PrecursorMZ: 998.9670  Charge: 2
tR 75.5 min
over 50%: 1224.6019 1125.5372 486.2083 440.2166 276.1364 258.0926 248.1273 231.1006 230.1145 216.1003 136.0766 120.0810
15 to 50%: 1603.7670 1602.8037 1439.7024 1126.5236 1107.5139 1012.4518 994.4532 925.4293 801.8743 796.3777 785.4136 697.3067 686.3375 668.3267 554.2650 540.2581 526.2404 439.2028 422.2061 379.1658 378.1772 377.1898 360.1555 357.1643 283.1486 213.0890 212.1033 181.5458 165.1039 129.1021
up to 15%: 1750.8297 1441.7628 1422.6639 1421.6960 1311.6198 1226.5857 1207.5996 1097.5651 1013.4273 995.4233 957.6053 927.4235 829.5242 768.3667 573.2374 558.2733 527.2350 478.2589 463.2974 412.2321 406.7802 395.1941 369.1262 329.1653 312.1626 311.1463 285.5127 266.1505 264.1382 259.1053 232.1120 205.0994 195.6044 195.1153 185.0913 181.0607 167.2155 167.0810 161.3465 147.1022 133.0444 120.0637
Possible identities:
#1 [Gln->pyro-Glu]-QAKEPC[Carbamidomethyl]VESLVSQYFQT (99%)
Modifications: cyclisation to pyroglutamate on the N-terminus and carbamidomethylation on C6 | Theoretical neutral mass: 1995.9248 Da | Error: -2.7 ppm | Explained intensity: 65% | Cleavages seen: 12 of 16 | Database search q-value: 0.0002 | Protein match: Apolipoprotein A-II (APOA2, P02652) | Location: 24-40 | Order not shown by the fragments: Q1-E4, P5-C6
Assigned peaks: y1 = 120.0637, F immonium = 120.0810, C(cam) immonium = 133.0444, Y immonium = 136.0766, internal-SQ = 216.1003, y2-H2O = 230.1145, y2-NH3 = 231.1006, y2 = 248.1273, internal-PC[Carbamidomethyl] = 258.0926, internal-FQ = 276.1364, internal-PC[Carbamidomethyl]V = 357.1643, y3-H2O = 377.1898, internal-SQY = 379.1658, y3 = 395.1941, b4-H2O = 422.2061, internal-QYF = 439.2028, b4 = 440.2166, internal-EPC[Carbamidomethyl]V = 486.2083, y4-H2O = 540.2581, b10-H2O++ = 554.2650, internal-PC[Carbamidomethyl]VES = 573.2374, b6 = 697.3067, b7 = 796.3777, b14++ = 801.8743, b8 = 925.4293, b9-H2O = 994.4532, b9-NH3 = 995.4233, b9 = 1012.4518, b10-H2O = 1107.5139, b10 = 1125.5372, b11-NH3 = 1207.5996, b11 = 1224.6019, b12 = 1311.6198, b13-H2O = 1421.6960, b13-NH3 = 1422.6639, b13 = 1439.7024

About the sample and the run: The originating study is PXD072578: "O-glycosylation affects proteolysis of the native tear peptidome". Source organism: Homo sapiens. The sample: material: tear fluid; extract: endogenous peptides (10 kDa filtrate). There was no protease digestion in this experiment. Note that the data were acquired on Orbitrap Eclipse with HCD fragmentation.